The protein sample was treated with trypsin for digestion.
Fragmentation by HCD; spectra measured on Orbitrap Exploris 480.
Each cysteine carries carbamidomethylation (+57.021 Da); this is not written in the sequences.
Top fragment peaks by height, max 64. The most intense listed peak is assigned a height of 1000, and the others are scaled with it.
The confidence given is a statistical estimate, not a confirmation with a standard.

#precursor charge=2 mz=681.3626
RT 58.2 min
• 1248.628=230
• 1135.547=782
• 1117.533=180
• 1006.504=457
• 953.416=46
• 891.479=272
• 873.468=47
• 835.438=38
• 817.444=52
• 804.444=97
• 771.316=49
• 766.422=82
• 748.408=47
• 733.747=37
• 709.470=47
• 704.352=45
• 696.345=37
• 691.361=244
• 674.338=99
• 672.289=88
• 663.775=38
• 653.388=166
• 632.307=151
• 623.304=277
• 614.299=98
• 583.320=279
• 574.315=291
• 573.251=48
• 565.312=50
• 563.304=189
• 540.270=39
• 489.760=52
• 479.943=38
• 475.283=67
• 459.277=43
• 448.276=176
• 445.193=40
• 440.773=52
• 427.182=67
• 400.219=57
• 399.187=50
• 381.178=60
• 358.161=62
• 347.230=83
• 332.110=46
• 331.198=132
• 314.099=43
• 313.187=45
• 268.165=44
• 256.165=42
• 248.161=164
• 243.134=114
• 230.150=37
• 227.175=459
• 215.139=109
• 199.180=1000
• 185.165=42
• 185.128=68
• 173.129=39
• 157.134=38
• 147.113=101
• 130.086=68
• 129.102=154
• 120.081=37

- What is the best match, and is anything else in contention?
  ILEDSIQDTVTK
Confidence: 99%

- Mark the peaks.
  y1-H2O (129.102), y1-NH3 (130.086), y1 (147.113), a2 (199.180), LE-CO internal (215.139), b2 (227.175), y2-H2O (230.150), LE internal (243.134), y2 (248.161), EDS-H2O internal (314.099), EDS internal (332.110), y3 (347.230), LED internal (358.161), LEDS internal (445.193), y4 (448.276), b5-H2O (540.270), y5 (563.304), y6-NH3 (674.338), y6 (691.361), y7 (804.444), y8-H2O (873.468), y8 (891.479), y9 (1006.504), y10-H2O (1117.533), y10 (1135.547), y11 (1248.628)

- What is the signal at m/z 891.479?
  m/z 891.479 = y8; the last 8 residues (SIQDTVTK), charge 1+.

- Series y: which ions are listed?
  y1, y2, y3, y4, y5, y6, y7, y8, y9, y10 and y11.